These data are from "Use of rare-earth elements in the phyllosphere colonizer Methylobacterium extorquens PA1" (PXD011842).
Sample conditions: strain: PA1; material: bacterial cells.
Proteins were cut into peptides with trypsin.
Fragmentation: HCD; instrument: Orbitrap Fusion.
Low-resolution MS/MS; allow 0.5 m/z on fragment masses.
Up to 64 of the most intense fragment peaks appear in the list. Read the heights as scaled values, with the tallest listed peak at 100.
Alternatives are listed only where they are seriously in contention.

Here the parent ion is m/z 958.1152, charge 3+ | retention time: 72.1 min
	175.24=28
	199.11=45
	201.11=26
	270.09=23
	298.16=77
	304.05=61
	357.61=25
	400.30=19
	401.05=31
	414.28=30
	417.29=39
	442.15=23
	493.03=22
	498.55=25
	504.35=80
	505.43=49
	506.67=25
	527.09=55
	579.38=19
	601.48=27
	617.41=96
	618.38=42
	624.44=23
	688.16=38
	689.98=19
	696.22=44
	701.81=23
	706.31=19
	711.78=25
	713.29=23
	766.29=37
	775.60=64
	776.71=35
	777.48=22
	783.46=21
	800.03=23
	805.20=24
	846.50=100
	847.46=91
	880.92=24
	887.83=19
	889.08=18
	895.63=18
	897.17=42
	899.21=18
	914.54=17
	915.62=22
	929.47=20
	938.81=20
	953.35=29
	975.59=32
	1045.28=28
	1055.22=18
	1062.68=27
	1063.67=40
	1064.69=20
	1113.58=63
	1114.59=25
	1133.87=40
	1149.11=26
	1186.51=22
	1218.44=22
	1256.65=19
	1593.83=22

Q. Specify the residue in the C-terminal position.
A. Arginine, i.e. R.

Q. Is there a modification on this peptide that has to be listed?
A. No, none.

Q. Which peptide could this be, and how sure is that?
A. AVIGDAGEAEAEPAEAEEASEASAISLER, 99%

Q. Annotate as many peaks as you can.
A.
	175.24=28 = y1
	199.11=45 = ?
	201.11=26 = ?
	270.09=23 = ?
	298.16=77 = ?
	304.05=61 = y2
	357.61=25 = ?
	400.30=19 = y3-NH3
	401.05=31 = ?
	414.28=30 = ?
	417.29=39 = y3
	442.15=23 = ?
	493.03=22 = b11^2
	498.55=25 = ?
	504.35=80 = y4
	505.43=49 = ?
	506.67=25 = ?
	527.09=55 = ?
	579.38=19 = ?
	601.48=27 = ?
	617.41=96 = y5
	618.38=42 = y5+i
	624.44=23 = ?
	688.16=38 = ?
	689.98=19 = ?
	696.22=44 = ?
	701.81=23 = ?
	706.31=19 = b15^2
	711.78=25 = ?
	713.29=23 = b8
	766.29=37 = ?
	775.60=64 = y7
	776.71=35 = y7+i
	777.48=22 = ?
	783.46=21 = ?
	800.03=23 = ?
	805.20=24 = ?
	846.50=100 = y8
	847.46=91 = ?
	880.92=24 = y17^2
	887.83=19 = ?
	889.08=18 = ?
	895.63=18 = ?
	897.17=42 = b19-H2O^2
	899.21=18 = ?
	914.54=17 = ?
	915.62=22 = ?
	929.47=20 = ?
	938.81=20 = ?
	953.35=29 = ?
	975.59=32 = y9
	1045.28=28 = y20^2
	1055.22=18 = ?
	1062.68=27 = y10
	1063.67=40 = ?
	1064.69=20 = ?
	1113.58=63 = b12
	1114.59=25 = b12+i
	1133.87=40 = ?
	1149.11=26 = ?
	1186.51=22 = ?
	1218.44=22 = ?
	1256.65=19 = ?
	1593.83=22 = ?